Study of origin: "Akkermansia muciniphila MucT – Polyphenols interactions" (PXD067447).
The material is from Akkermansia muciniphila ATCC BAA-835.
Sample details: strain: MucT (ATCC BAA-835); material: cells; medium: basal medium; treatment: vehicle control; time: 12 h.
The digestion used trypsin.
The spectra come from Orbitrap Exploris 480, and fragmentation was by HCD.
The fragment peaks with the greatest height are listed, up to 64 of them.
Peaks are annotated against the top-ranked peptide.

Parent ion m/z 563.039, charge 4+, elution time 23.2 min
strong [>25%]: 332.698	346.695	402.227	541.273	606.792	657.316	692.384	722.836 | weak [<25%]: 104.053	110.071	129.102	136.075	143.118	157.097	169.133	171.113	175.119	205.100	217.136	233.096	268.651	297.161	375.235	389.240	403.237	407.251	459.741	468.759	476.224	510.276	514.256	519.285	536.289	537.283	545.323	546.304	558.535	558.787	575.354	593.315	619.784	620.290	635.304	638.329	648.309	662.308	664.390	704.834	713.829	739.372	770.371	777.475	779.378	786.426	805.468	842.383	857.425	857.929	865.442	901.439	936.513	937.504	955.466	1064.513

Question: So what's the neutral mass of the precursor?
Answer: 2248.127 Da, the result of (m/z minus 1.00728) times 4.

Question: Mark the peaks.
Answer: 104.053 -> imm(M); 110.071 -> imm(H); 129.102 -> internal GV-CO; 136.075 -> imm(Y); 157.097 -> internal GV; 175.119 -> y1; 205.100 -> internal MT-CO; 233.096 -> internal MT; 268.651 -> b4^2+; 297.161 -> b5^2+; 346.695 -> b6^2+; 375.235 -> y3; 389.240 -> b3-H2O; 402.227 -> y7^2+; 403.237 -> b7^2+; 407.251 -> b3; 459.741 -> y8^2+; 468.759 -> b8^2+; 510.276 -> b9-H2O^2+; 519.285 -> b9^2+; 536.289 -> b4; 541.273 -> y9^2+; 558.535 -> precursor-H2O^4+; 558.787 -> precursor-H2O^4+ iso1; 593.315 -> b5; 606.792 -> y10^2+; 648.309 -> y11-H2O^2+; 657.316 -> y11^2+; 664.390 -> a6; 692.384 -> b6; 713.829 -> y12-H2O^2+; 722.836 -> y12^2+; 770.371 -> y13-H2O^2+; 777.475 -> a7; 779.378 -> y13^2+; 786.426 -> y7-NH3; 805.468 -> b7; 857.425 -> y15^2+; 857.929 -> y15^2+ iso1; 936.513 -> b8; 1064.513 -> y9-NH3

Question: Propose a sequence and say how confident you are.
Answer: IRHEGVLMTMYDGRTNLSR
P(correct): 0.99

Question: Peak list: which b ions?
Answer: b3, b4, b5, b6, b7, b8 and b9.

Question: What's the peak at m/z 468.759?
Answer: What appears at m/z 468.759 is b8^2+, namely the first 8 residues (IRHEGVLM), charge 2+.

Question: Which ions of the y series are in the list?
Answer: y1, y3, y7, y8, y9, y10, y11, y12, y13 and y15.

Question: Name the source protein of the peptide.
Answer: Cobyrinic acid ac-diamide synthase (Amuc_0079, B2ULD5), residues 177 to 195.